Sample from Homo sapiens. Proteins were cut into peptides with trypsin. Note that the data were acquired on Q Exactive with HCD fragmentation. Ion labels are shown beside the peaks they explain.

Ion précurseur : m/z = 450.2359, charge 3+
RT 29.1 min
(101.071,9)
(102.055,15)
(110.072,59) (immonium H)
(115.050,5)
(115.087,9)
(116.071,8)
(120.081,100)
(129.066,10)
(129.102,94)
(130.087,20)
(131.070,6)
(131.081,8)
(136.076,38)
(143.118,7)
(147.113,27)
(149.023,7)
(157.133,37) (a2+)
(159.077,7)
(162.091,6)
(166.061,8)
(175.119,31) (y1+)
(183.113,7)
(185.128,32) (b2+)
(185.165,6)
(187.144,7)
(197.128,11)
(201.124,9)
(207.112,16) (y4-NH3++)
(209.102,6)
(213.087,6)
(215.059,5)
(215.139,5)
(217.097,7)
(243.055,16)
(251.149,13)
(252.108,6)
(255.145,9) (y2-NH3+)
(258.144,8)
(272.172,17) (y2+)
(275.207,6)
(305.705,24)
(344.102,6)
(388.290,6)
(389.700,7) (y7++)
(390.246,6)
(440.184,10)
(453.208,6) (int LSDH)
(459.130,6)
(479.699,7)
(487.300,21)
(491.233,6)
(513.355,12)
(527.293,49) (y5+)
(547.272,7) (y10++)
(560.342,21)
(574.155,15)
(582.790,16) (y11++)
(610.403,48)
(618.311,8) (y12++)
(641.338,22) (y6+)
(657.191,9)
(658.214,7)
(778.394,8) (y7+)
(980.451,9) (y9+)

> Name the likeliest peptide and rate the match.
#1 LAALSDHNPSAPR | firm

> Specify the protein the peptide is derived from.
Claspin (CLSPN, Q9HAW4), residues 1266 to 1278.

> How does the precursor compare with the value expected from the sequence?
Theoretical m/z = 450.2371, thus error = -2.7 ppm.